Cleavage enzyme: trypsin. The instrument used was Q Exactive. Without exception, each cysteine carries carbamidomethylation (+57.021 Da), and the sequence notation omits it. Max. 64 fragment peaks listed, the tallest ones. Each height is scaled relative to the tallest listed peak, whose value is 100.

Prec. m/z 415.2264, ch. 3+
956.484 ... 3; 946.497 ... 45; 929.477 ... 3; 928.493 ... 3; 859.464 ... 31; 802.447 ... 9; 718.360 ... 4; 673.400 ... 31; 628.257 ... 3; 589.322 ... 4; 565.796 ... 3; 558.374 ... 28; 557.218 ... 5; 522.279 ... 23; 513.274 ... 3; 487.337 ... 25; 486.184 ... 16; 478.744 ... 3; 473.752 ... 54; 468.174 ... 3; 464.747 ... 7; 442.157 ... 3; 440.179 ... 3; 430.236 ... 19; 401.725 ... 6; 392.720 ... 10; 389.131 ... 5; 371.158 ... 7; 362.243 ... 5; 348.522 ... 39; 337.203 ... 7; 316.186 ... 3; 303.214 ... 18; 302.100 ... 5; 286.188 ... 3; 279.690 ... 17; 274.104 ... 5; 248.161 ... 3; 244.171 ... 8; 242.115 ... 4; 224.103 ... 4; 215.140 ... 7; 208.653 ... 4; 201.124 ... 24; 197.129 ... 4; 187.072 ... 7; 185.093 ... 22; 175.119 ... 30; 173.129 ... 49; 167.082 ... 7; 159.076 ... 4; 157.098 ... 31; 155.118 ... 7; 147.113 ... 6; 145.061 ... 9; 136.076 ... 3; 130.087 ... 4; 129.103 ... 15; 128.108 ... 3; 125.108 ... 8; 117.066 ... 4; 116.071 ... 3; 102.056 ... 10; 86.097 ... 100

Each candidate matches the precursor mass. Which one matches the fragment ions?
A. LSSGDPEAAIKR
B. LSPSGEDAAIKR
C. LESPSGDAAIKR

B, that is, LSPSGEDAAIKR.

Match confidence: 99%
Peak identities: 86.097 immonium L/I | 102.056 immonium E | 117.066 internal SG-CO | 145.061 internal SG | 157.098 internal SP-CO | 159.076 internal GE-CO | 167.082 internal SP-H2O | 173.129 a2 | 175.119 y1 | 185.093 internal SP | 187.072 internal GE | 201.124 b2 | 208.653 y3++ | 224.103 internal PSG-H2O | 242.115 internal PSG | 244.171 y4++ | 274.104 internal SGE | 279.690 y5++ | 286.188 y2-NH3 | 302.100 internal GED | 303.214 y2 | 337.203 y6++ | 348.522 y10+++ | 371.158 internal PSGE | 389.131 internal SGED | 392.720 y7-H2O++ | 401.725 y7++ | 430.236 y8++ | 464.747 y9-H2O++ | 473.752 y9++ | 486.184 internal PSGED | 487.337 y4 | 513.274 y10-H2O++ | 522.279 y10++ | 557.218 internal PSGEDA | 558.374 y5 | 565.796 y11++ | 673.400 y6 | 802.447 y7 | 859.464 y8 | 928.493 y9-H2O | 929.477 y9-NH3 | 946.497 y9